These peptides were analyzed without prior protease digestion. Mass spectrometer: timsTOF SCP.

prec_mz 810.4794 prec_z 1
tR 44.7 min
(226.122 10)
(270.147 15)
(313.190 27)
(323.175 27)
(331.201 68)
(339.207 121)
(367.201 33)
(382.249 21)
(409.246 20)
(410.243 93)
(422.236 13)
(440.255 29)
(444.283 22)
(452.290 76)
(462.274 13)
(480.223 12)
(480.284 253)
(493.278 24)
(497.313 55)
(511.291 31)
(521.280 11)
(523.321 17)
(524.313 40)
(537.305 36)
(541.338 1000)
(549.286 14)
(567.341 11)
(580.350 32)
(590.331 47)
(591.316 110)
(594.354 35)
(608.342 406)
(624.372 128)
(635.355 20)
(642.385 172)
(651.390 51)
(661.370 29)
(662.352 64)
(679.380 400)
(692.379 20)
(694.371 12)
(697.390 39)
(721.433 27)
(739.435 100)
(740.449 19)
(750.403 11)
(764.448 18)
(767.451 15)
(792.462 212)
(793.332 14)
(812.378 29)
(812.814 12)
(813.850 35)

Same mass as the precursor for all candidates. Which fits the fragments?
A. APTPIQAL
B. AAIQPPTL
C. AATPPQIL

It is A, APTPIQAL.

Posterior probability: 0.99
Ions assigned:
| m/z | ion |
|---|---|
| 541.338 | y5 |
| 608.342 | b6 |
| 679.380 | b7 |
| 480.284 | b5 |
| 792.462 | precursor-H2O |
| 642.385 | y6 |
| 624.372 | y6-H2O |
| 339.207 | a4 |
| 591.316 | b6-NH3 |
| 739.435 | y7 |
| 410.243 | int PIQA |
| 452.290 | a5 |
| 331.201 | y3 |
| 662.352 | b7-NH3 |
| 651.390 | a7 |
| 590.331 | b6-H2O |
| 524.313 | y5-NH3 |
| 537.305 | int PTPIQ |
| 367.201 | b4 |
| 580.350 | a6 |
| 440.255 | int TPIQ |
| 661.370 | b7-H2O |
| 313.190 | y3-H2O |
| 721.433 | y7-H2O |
| 444.283 | y4 |
| 409.246 | int PTPI |
| 740.449 | y7+i |
| 270.147 | b3 |
| 462.274 | b5-H2O |